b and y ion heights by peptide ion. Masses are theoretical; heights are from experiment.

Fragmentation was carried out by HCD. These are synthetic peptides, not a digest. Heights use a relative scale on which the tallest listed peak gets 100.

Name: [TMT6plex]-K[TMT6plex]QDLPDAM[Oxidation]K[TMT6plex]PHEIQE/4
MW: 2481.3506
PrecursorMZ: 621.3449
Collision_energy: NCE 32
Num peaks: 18
148.060 7 y1
276.119 12 y2
294.218 4 b1²⁺
358.247 3 b2²⁺
389.203 6 y3
415.760 71 b3²⁺
472.302 21 b4²⁺
577.674 88 b9³⁺
578.342 100 b6²⁺
610.025 4 b10³⁺
613.861 18 b7²⁺
655.711 24 b11³⁺
664.348 7 y9²⁺
687.379 7 b8²⁺
698.726 32 b12³⁺
736.420 12 b13³⁺
752.357 15 y6
779.106 3 b14³⁺

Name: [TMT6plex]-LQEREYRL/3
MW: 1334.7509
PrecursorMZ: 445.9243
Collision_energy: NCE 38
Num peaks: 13
132.102 22 y1
288.203 11 y2
343.254 100 b1
368.709 22 y5²⁺
378.732 44 b4²⁺
433.230 8 y6²⁺
443.253 61 b5²⁺
451.266 66 y3
471.313 65 b2
497.259 34 y7²⁺
524.785 36 b6²⁺
580.309 60 y4
600.355 34 b3

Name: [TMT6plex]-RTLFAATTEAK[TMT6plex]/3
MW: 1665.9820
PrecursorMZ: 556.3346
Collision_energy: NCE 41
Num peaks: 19
193.639 6 b1²⁺
244.163 14 b2²⁺
300.705 15 b3²⁺
374.239 26 b4²⁺
376.276 58 y1
386.271 15 b1
409.758 56 b5²⁺
445.276 46 b6²⁺
447.313 100 y2
495.800 19 b7²⁺
546.324 11 b8²⁺
576.355 68 y3
610.845 12 b9²⁺
677.403 44 y4
747.471 23 b4
778.451 22 y5
818.509 14 b5
849.488 11 y6
889.546 18 b6

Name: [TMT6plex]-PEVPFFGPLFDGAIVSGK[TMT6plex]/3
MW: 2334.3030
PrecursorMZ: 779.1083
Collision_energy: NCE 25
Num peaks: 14
376.276 25 y1
433.297 82 y2
520.329 100 y3
555.334 33 b3
619.398 92 y4
666.890 6 y11²⁺
732.482 34 y5
799.455 31 b5
860.540 14 y7
946.524 36 b6
975.567 9 y8
1003.545 46 b7
1122.636 7 y9
1213.682 18 b9

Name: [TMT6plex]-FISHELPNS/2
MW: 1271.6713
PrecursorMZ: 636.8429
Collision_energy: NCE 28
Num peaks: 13
220.093 5 y2
317.146 100 y3
357.710 5 b4²⁺
422.232 38 b5²⁺
430.230 10 y4
478.774 34 b6²⁺
490.323 3 b2
527.300 5 b7²⁺
577.355 3 b3
584.322 13 b8²⁺
714.414 6 b4
843.456 34 b5
956.540 81 b6